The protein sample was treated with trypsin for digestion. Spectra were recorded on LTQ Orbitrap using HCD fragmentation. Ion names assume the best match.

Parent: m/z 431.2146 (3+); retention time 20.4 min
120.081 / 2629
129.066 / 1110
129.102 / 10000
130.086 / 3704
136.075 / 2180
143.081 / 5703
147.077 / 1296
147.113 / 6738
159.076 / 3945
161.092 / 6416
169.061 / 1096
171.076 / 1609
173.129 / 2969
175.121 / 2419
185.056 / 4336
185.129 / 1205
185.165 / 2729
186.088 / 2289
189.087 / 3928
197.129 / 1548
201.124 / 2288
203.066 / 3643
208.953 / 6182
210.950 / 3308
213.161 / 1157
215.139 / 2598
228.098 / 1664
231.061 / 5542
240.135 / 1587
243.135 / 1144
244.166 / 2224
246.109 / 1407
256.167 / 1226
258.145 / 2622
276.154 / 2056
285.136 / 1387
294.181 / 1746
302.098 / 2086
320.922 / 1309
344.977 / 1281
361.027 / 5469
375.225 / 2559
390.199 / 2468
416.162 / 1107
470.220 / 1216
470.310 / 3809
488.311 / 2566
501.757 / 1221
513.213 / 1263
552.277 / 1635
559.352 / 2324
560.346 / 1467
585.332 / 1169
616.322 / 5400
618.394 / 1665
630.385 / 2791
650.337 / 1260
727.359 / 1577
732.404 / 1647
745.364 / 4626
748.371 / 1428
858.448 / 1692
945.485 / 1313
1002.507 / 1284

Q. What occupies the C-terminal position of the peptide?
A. Lysine, symbol K.

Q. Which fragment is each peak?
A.
- 147.113: y1
- 294.181: y2
- 616.322: y5
- 745.364: y6
- 858.448: y7
- 945.485: y8
- 1002.507: y9
- 501.757: y9(2+)
- 552.277: y10(2+)
- 189.087: b2
- 129.102: y1-18
- 130.086: y1-17
- 727.359: y6-18
- 171.076: b2-18
- 161.092: a2
- 228.098: TGS-18 internal
- 240.135: GSL-18 internal
- 246.109: TGS internal
- 258.145: GSL internal
- 120.081: Imm-F

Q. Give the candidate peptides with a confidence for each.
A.
  STTGSLEGQHFK (prob. 0.99)

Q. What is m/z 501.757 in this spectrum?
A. m/z 501.757 is identified as y9(2+), representing the last 9 residues (GSLEGQHFK), charge 2+.

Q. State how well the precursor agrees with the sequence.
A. The calculated value is m/z 431.2141, and the resulting error is +1.2 ppm.